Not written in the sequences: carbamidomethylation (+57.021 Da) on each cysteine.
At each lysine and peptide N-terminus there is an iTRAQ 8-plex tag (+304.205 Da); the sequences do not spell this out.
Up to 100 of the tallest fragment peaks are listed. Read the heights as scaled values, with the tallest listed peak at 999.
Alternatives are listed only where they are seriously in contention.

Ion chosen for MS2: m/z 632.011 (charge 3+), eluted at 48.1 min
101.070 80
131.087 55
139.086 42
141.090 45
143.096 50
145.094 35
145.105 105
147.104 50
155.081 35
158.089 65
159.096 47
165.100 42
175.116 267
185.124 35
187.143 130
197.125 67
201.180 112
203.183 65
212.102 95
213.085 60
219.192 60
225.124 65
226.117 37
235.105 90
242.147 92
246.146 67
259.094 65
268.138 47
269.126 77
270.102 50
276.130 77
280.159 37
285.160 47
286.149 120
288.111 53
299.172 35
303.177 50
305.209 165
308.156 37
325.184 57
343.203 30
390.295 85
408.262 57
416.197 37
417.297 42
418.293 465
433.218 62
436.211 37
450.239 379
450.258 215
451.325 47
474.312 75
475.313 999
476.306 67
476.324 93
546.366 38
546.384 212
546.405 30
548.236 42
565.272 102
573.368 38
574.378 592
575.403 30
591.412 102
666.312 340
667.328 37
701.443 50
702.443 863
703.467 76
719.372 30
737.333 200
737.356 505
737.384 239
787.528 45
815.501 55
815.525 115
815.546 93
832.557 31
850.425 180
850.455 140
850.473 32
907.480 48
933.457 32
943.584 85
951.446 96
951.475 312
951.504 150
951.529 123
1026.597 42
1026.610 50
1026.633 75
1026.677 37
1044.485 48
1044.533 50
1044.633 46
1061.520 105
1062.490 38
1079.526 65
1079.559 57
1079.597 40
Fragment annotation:
- 175.116: y1 +R
- 303.177: y2 +Q
- 450.239: y3 +F
- 565.272: y4 +D
- 666.312: y5 +T
- 737.356: y6 +A
- 850.455: y7 +I
- 951.475: y8 +T
- 1079.559: y9 +Q
- 418.293: b1 +L
- 475.313: b2 +G
- 574.378: b3 +V
- 702.443: b4 +Q
- 815.525: b5 +L
- 943.584: b6 +Q
- 1044.633: b7 +T
- 158.089: y1-17
- 286.149: y2-17
- 433.218: y3-17
- 548.236: y4-17
- 933.457: y8-18
- 1061.520: y9-18
- 1062.490: y9-17
- 1026.633: b7-18
- 390.295: a1
- 546.384: a3
- 787.528: a5
- 185.124: internal-IA
- 242.147: internal-QL
- 276.130: internal-FQ
- 285.160: internal-GVQ
- 101.070: immonium Q
- 305.209: cleaved tag
- 476.324: b2+i
ID: LGVQLQTIATDFQR
Estimated confidence: 0.99
Formula: C77[13C]7H140N23[15N]O25; Matched intensity: 60%; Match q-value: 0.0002; Protein: Proteasome subunit beta (Ahy_A05g022541, A0A445D0T6); Precursor neutral mass: 1893.011 Da

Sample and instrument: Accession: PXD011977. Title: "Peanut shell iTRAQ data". Sample source (organism): Arachis hypogaea. iTRAQ-labelled peptides pooled, fractionated by high-pH (pH 9.8) reversed-phase HPLC on a Prominence system, fractions analysed on a TripleTOF 5600. Conditions of this sample: run type: fraction series; material: shell; extract: high-pH reversed-phase peptide fraction; itraq channels: mixed treatment conditions. Proteins were proteolysed with trypsin. The mass spectrometer was TripleTOF 5600.